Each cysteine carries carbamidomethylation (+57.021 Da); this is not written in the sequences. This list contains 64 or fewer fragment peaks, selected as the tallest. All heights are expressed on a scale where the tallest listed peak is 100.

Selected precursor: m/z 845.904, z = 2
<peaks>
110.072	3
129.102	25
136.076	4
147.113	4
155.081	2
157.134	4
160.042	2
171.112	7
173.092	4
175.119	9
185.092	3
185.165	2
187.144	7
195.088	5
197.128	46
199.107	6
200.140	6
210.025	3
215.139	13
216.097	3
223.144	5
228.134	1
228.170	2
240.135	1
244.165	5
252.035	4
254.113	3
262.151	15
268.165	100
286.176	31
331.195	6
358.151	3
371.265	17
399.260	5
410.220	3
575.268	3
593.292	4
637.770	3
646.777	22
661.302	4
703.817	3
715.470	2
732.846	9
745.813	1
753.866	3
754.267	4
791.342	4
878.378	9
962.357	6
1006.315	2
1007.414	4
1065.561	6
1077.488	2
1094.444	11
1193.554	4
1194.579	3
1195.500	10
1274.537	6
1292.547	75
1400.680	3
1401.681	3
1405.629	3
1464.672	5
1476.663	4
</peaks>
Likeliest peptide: LTALPTSESSEEDSPK
Confidence: very high, 99%
Modified residues: none
Chemical formula: C70H115N17O31
Theoretical neutral mass: 1689.7945 Da
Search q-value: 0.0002
Observed mass: 1689.793 Da
Order not shown by the fragments: L1-T2, S10-E11, E12-D13
Fragment annotation:
<peaks>
110.072	3 = unassigned
129.102	25 = y1-H2O
136.076	4 = unassigned
147.113	4 = y1
155.081	2 = int(TA-H2O)
157.134	4 = unassigned
160.042	2 = unassigned
171.112	7 = int(PT-CO)
173.092	4 = int(TA)
175.119	9 = unassigned
185.092	3 = int(SP)
185.165	2 = unassigned
187.144	7 = a2
195.088	5 = unassigned
197.128	46 = b2-H2O
199.107	6 = int(PT)
200.140	6 = unassigned
210.025	3 = unassigned
215.139	13 = b2
216.097	3 = unassigned
223.144	5 = unassigned
228.134	1 = unassigned
228.170	2 = unassigned
240.135	1 = unassigned
244.165	5 = y2
252.035	4 = unassigned
254.113	3 = unassigned
262.151	15 = unassigned
268.165	100 = b3-H2O
286.176	31 = b3
331.195	6 = y3
358.151	3 = unassigned
371.265	17 = a4
399.260	5 = b4
410.220	3 = unassigned
575.268	3 = y5
593.292	4 = unassigned
637.770	3 = y12-H2O²⁺
646.777	22 = y12²⁺
661.302	4 = unassigned
703.817	3 = unassigned
715.470	2 = unassigned
732.846	9 = unassigned
745.813	1 = unassigned
753.866	3 = unassigned
754.267	4 = unassigned
791.342	4 = y7
878.378	9 = y8
962.357	6 = unassigned
1006.315	2 = unassigned
1007.414	4 = y9
1065.561	6 = unassigned
1077.488	2 = unassigned
1094.444	11 = y10
1193.554	4 = unassigned
1194.579	3 = unassigned
1195.500	10 = y11
1274.537	6 = y12-H2O
1292.547	75 = y12
1400.680	3 = unassigned
1401.681	3 = unassigned
1405.629	3 = y13
1464.672	5 = unassigned
1476.663	4 = y14
</peaks>

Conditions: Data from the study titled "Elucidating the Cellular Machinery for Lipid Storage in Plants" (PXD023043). The origin of the sample is Nicotiana benthamiana. Sample details: material: leaf GFP affinity capture eluate; extract: GFP-Trap pull-down, in-gel trypsin digest. The digest was prepared with trypsin. The data come from Q Exactive.